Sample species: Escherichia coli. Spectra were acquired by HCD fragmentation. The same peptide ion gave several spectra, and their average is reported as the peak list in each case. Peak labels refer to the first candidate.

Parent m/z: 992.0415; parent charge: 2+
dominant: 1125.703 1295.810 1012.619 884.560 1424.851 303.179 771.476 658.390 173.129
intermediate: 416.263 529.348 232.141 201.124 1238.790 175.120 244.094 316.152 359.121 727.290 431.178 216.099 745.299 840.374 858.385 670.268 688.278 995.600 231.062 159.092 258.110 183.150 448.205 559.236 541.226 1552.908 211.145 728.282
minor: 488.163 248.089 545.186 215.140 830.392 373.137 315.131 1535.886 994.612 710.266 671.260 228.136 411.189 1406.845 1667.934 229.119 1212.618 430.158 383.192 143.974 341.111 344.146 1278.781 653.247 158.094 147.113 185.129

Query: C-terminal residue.
That is arginine (R).

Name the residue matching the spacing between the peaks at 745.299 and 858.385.
Observed difference: 113.086. Matching residue: leucine or isoleucine (L/I). Residue mass: 113.084.

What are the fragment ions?
175.12: y1; 232.14: y2; 303.18: y3; 416.26: y4; 529.35: y5; 658.39: y6; 771.48: y7; 884.56: y8; 1012.62: y9; 1125.70: y10; 1238.79: y11; 1295.81: y12; 1424.85: y13; 1552.91: y14; 1667.93: y15; 201.12: b2; 316.15: b3; 431.18: b4; 559.24: b5; 688.28: b6; 745.30: b7; 858.39: b8; 1212.62: b11; 158.09: y1-NH3; 994.61: y9-H2O; 995.60: y9-NH3; 1278.78: y12-NH3; 1406.85: y13-H2O; 1535.89: y14-NH3; 541.23: b5-H2O; 670.27: b6-H2O; 671.26: b6-NH3; 727.29: b7-H2O; 728.28: b7-NH3; 840.37: b8-H2O; 173.13: a2; 830.39: a8; 185.13: internal-LA; 216.10: internal-DQ-CO; 229.12: internal-LD; 231.06: internal-DD; 244.09: internal-DQ; 258.11: internal-QE; 315.13: internal-QEG; 344.15: internal-LDD; 359.12: internal-DDQ; 373.14: internal-DQE; 430.16: internal-DQEG; 488.16: internal-DDQE

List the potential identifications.
1. SLDDQEGILQLLELLAGR - confident

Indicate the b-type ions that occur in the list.
b2, b3, b4, b5, b6, b7, b8 and b11.

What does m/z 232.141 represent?
At m/z 232.141 the ion is y2, which denotes the last 2 residues (GR), charge 1+.

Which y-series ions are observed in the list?
y1, y2, y3, y4, y5, y6, y7, y8, y9, y10, y11, y12, y13, y14 and y15.